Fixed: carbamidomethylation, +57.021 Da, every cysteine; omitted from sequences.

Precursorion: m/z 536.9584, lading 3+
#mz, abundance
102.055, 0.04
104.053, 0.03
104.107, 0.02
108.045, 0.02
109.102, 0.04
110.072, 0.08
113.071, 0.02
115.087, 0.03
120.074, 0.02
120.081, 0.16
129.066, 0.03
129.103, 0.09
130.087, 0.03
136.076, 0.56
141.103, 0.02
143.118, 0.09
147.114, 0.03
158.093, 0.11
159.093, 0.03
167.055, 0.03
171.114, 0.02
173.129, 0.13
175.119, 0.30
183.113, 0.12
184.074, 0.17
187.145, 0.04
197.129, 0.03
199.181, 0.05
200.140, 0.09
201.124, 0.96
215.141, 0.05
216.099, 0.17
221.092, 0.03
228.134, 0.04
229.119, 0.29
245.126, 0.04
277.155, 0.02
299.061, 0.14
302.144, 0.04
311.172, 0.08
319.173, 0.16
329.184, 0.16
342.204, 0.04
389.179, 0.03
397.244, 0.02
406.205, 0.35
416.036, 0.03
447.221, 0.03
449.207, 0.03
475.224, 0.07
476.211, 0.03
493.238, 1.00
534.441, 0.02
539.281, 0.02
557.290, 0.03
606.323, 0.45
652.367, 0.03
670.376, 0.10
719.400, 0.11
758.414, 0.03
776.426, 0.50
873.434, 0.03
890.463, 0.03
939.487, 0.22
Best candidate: DLLTNLYGLLSSGSR
Estimated probability: 99%
Other possibilities: -
Calculated monoisotopic mass: 1607.8519 Da
Precursor mass error: +0.9 ppm
Share of listed intensity explained: 82%
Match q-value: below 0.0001
Protein's organism: Neurospora crassa
Residues whose order the peaks leave open: D1-L2, T4-N5, G13-S14
Assignments: imm Y (136.076); internal GL-CO (143.118); y1-NH3 (158.093); internal GL (171.114); y1 (175.119); internal LT-CO (187.145); internal LT-H2O (197.129); internal NL-CO (200.140); a2 (201.124); internal LT (215.141); internal TN (216.099); internal YG (221.092); internal NL (228.134); b2 (229.119); y2-NH3 (245.126); internal LY (277.155); y3-NH3 (302.144); internal LTN-H2O (311.172); y3 (319.173); internal LTN (329.184); b3 (342.204); y4-NH3 (389.179); y4 (406.205); y5-H2O (475.224); y5-NH3 (476.211); y5 (493.238); b5-H2O (539.281); b5 (557.290); y6 (606.323); b6-H2O (652.367); b6 (670.376); y7 (719.400); y8-H2O (758.414); y8 (776.426); b8-NH3 (873.434); b8 (890.463); y9 (939.487)

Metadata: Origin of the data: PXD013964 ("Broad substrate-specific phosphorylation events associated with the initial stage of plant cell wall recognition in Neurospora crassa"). The biological source of the sample is Neurospora crassa. Experimental condition: strain: FGSC 2489; genotype: wild type; medium: Vogel's salts, pre-grown on 2% sucrose; treatment: cellobiose; dose: 0.5%; time: 2 minute. Digest: trypsin. Spectra were acquired on Q Exactive.